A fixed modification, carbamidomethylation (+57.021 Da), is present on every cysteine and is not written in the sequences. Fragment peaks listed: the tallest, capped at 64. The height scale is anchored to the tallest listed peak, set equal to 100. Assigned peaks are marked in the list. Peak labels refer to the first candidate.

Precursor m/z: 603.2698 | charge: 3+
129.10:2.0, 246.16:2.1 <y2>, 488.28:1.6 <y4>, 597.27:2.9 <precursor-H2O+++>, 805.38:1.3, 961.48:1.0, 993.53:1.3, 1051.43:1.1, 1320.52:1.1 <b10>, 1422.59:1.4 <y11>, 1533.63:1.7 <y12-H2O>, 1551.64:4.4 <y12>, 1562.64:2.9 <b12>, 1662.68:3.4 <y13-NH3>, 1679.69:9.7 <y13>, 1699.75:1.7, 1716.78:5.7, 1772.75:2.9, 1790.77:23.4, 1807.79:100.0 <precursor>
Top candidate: KQELEEICHDLEAR plus a calcium ion in place of two protons (+37.947 Da), site not determined - weak, 40% or anything else - weak, 60%

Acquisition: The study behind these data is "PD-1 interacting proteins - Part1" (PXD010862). The sample was sourced from Mus musculus. Sample conditions: material: CD4+ effector T cells; extract: Strep-Tactin affinity purification of PD-1 complexes. Enzyme used for proteolysis: trypsin. What were the spectra measured on? Orbitrap Fusion Lumos. Fragment m/z values are singly charged equivalents where a charge could be assigned, and as recorded otherwise.